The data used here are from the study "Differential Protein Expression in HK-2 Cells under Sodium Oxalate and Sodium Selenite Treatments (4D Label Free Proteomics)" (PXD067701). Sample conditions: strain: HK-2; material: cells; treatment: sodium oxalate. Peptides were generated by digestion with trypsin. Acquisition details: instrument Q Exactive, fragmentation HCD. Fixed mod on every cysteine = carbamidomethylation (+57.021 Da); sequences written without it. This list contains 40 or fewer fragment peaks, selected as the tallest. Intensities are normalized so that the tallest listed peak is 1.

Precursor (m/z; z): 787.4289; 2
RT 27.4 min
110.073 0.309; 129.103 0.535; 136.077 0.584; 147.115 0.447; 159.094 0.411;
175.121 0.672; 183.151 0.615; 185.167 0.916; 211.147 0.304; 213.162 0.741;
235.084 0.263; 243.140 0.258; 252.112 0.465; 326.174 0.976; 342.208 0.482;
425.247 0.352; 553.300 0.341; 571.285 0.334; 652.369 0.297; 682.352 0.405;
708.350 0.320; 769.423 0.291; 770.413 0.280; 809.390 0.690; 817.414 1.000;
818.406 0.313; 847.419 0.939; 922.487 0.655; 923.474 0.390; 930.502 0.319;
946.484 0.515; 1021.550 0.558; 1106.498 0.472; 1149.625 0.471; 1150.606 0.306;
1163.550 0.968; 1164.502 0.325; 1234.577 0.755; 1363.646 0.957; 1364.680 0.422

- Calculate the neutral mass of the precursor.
  1572.843 Da = 2 × (m/z − 1.00728).

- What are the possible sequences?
  PIDVQVITHHMQR
Certainty: secure

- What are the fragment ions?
  110.073 (immonium H), 175.121 (y1), 183.151 (a2), 211.147 (b2), 326.174 (b3), 425.247 (b4), 553.300 (b5), 571.285 (y4), 652.369 (b6), 682.352 (y11²⁺), 708.350 (y5), 809.390 (y6), 922.487 (y7), 1021.550 (y8), 1149.625 (y9)

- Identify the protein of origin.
  Actin-related protein 3 (ACTR3, P61158), residues 362 to 374.

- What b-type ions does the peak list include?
  b2, b3, b4, b5 and b6.

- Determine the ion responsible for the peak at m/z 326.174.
  The peak at m/z 326.174 comes from b3, that is, the first 3 residues (PID), charge 1+.

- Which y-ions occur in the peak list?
  y1, y4, y5, y6, y7, y8, y9 and y11.